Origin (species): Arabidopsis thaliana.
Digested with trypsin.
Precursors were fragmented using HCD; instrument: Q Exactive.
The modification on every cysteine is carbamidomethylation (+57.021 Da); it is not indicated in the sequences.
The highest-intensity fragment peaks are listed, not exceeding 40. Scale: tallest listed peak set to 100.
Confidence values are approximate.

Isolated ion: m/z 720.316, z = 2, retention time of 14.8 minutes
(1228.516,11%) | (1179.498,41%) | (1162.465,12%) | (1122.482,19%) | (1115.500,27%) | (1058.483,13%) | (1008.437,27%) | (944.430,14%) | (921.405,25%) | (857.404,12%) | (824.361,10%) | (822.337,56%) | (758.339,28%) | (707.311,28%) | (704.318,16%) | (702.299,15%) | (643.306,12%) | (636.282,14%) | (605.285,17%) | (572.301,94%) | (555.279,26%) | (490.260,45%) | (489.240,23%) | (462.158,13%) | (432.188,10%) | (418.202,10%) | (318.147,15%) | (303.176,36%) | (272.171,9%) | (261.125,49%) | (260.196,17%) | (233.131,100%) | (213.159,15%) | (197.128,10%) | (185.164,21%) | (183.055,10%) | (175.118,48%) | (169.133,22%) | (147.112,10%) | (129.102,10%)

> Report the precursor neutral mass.
1438.617 Da, which is the difference m/z − 1.00728 multiplied by 2.

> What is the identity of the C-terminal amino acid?
Arginine, symbol R.

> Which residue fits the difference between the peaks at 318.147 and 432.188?
gap=114.041; residue=asparagine (N); residue mass=114.043

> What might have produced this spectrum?
M(ox)LGNSVDAM(ox)ADGAR [very strong, 99%]

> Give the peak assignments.
| m/z | ion |
|---|---|
| 175.118 | y1 |
| 197.128 | b2-64 |
| 233.131 | a2 |
| 261.125 | b2 |
| 303.176 | y3 |
| 318.147 | b3 |
| 418.202 | y4 |
| 432.188 | b4 |
| 489.240 | y5 |
| 707.311 | y7 |
| 758.339 | y8-64 |
| 822.337 | y8 |
| 857.404 | y9-64 |
| 921.405 | y9 |
| 1008.437 | y10 |
| 1058.483 | y11-64 |
| 1115.500 | y12-64 |
| 1122.482 | y11 |
| 1162.465 | y12-17 |
| 1179.498 | y12 |

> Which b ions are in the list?
b2, b3 and b4.

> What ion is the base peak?
m/z 233.131, ion a2, the first 2 residues (ML), charge 1+, minus CO.

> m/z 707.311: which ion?
The ion at m/z 707.311 is y7, corresponding to the last 7 residues (AMADGAR), charge 1+.